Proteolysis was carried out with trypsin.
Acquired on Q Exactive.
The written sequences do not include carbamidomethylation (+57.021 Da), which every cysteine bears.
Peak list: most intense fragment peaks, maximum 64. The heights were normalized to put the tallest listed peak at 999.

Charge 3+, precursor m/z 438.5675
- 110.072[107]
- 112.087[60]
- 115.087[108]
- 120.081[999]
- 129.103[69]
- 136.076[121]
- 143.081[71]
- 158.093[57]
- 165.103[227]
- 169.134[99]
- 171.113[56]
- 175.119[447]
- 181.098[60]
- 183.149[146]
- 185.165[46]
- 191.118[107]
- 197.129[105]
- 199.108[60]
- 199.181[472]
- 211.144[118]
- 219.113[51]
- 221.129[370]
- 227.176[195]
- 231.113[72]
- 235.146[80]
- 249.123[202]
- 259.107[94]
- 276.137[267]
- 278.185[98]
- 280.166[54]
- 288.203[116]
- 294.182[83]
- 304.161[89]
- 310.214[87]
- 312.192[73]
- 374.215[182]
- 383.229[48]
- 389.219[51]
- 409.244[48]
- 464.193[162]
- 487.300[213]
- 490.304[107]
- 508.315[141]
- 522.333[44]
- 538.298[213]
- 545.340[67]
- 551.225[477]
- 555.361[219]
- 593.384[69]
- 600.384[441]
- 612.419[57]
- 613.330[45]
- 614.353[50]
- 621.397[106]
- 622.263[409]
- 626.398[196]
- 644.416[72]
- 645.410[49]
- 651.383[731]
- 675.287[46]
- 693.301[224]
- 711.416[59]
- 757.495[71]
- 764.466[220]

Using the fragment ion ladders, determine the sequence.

The uncharged mass of the precursor at m/z 438.5675 (3+) is 1312.681 Da.

Take water plus a proton (19.018) as the start and read the y series from the C-terminus:
y1 175.119: +156.101 = R
y2 304.161: +129.042 = E
y3 464.193: +160.032 = C(+57.02)
y4 551.225: +87.032 = S
y5 622.263: +71.038 = A
y6 693.301: +71.038 = A
The whole peptide (MH+) lies 620.39 above the last y ion, matching an unresolved gap

Start at 1.007 (a proton) and follow the b series from the N-terminus:
b2 197.129: +196.122 = perhaps P + V (order unknown)
b3 310.214: +113.085 = L/I
b5 508.315: +198.101 = perhaps P + T (order unknown)
b6 621.397: +113.082 = L/I

The steps fix [196.122 Da]L[198.101 Da]LAASCER, where a mass stands for residues that they leave open. L = Leu or Ile.

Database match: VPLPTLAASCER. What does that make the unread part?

The gap of 196.122 is VP, calculated 196.121.
The gap of 198.101 is PT, calculated 198.100.
The peptide's calculated mass is 1312.681 Da.

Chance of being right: 99%
Ion assignments: 175.119 y1, 304.161 y2, 464.193 y3, 551.225 y4, 622.263 y5, 693.301 y6, 197.129 b2, 310.214 b3, 508.315 b5, 621.397 b6, 158.093 y1-NH3, 675.287 y6-H2O, 490.304 b5-H2O, 169.134 a2, 294.182 internal LPT-H2O, 312.192 internal LPT, 383.229 internal PTLA, 409.244 internal PLPT, 522.333 internal PLPTL, 112.087 imm(R-NH3)
Probably co-isolated: FQLLGAAR, charge 2, m/z 438.26; its peaks: 276.137 b2, 374.215 y4, 389.219 b3, 487.300 y5, 600.384 y6